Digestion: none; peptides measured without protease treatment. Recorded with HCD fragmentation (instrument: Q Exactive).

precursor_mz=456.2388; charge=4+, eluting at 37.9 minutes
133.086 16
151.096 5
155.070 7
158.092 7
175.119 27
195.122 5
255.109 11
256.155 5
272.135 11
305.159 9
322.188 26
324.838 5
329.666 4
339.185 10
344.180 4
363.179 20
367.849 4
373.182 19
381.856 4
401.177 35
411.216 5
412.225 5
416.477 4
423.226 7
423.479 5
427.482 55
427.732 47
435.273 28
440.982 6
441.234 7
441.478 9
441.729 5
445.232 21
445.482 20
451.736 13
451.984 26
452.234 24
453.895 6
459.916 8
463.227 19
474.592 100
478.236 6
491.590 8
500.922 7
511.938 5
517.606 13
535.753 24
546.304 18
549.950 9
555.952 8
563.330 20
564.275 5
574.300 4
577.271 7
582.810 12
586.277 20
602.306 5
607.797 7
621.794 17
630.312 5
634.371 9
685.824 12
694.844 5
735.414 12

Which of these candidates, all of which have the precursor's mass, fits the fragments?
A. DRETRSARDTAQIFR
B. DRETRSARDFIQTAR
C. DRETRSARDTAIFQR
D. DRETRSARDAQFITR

It is A, DRETRSARDTAQIFR. Per candidate, the matched b and y ions number 19 for A, 12 for B, 15 for C and 12 for D.

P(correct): 99%
Ion assignments: y1-17 = 158.092, y1 = 175.119, b2-17 = 255.109, b2 = 272.135, y2-17 = 305.159, y2 = 322.188, b8^3+ = 324.838, b5^2+ = 329.666, b9^3+ = 363.179, b6^2+ = 373.182, b3 = 401.177, y14^4+ = 427.482, y14^4+ iso1 = 427.732, y3 = 435.273, parent-18^4+ = 451.736, parent-17^4+ = 451.984, parent-17^4+ iso1 = 452.234, b12^3+ = 463.227, y12^3+ = 474.592, b8-17^2+ = 478.236, b13^3+ = 500.922, y13^3+ = 517.606, b9-17^2+ = 535.753, y4-17 = 546.304, b14^3+ = 549.950, y4 = 563.330, y10-17^2+ = 574.300, y10^2+ = 582.810, b10-17^2+ = 586.277, b11-17^2+ = 621.794, b11^2+ = 630.312, y5 = 634.371, b12-17^2+ = 685.824, y6 = 735.414